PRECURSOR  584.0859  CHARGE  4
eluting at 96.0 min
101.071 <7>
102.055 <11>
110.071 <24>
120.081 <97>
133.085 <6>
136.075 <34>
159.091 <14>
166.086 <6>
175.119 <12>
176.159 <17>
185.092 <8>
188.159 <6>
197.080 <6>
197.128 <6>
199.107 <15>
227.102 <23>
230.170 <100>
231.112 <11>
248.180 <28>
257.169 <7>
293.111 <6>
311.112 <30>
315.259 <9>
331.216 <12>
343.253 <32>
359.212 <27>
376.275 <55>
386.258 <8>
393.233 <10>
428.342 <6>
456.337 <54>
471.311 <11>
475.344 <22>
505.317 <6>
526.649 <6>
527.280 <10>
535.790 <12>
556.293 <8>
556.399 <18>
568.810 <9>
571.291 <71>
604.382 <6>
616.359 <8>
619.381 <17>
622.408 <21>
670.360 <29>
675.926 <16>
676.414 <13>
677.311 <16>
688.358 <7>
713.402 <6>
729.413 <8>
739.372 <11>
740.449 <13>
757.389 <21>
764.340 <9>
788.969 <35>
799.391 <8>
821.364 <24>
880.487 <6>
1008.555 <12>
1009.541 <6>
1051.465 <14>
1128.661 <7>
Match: (tmt)-EPDVSPEIK(tmt)EEFVK(tmt)
Certainty: 0.80
Runners-up: (tmt)-EPDVSPELK(tmt)EEFVK(tmt), probability 0.20
Fragment ions under the best match:
  376.275 y1
  475.344 y2
  622.408 y3
  619.381 y6^2
  675.926 y7^2
  740.449 y8^2
  788.969 y9^2
  359.212 b1
  571.291 b3
  670.360 b4
  757.389 b5
  331.216 a1
  102.055 immonium E
  120.081 immonium F
  230.170 intact tag

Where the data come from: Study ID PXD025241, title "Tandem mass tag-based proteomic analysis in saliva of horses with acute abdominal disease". Sample source (organism): Equus caballus. Recorded for this sample: material: saliva; mixed conditions: acute abdominal disease and healthy horses with pooled internal standard. Proteolysis: trypsin. For these measurements the instrument was Q Exactive Plus.